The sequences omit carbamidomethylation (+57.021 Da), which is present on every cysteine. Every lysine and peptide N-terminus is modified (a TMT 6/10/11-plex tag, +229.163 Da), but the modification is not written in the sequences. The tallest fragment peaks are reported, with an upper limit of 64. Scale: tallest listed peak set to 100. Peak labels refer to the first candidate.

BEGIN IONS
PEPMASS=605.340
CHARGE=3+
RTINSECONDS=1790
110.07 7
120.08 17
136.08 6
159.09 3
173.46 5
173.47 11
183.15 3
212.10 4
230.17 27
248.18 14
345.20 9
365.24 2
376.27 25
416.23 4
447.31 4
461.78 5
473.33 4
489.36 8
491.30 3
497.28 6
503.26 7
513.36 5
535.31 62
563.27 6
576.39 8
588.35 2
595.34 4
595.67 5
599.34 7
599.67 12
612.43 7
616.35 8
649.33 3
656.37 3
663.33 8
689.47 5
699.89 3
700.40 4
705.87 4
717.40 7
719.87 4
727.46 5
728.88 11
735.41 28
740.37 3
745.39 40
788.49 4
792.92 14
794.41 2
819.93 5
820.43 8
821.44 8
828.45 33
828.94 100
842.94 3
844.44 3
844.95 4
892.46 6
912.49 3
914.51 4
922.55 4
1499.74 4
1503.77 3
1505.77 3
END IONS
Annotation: nothing assigned
Proposed peptides: not identified
Neutral mass: 1812.998 Da

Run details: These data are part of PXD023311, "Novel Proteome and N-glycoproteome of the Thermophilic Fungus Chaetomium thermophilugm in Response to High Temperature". Species of origin: Thermochaetoides thermophila. The sample: strain: CGMCC 3.17990; material: mycelium; medium: CCM medium; time: 3 days growth; temperature: 30, 50 and 55 °C mixed in one TMT set; fraction: 7. The proteins underwent trypsin digestion. Precursors were fragmented using HCD; instrument: Q Exactive Plus.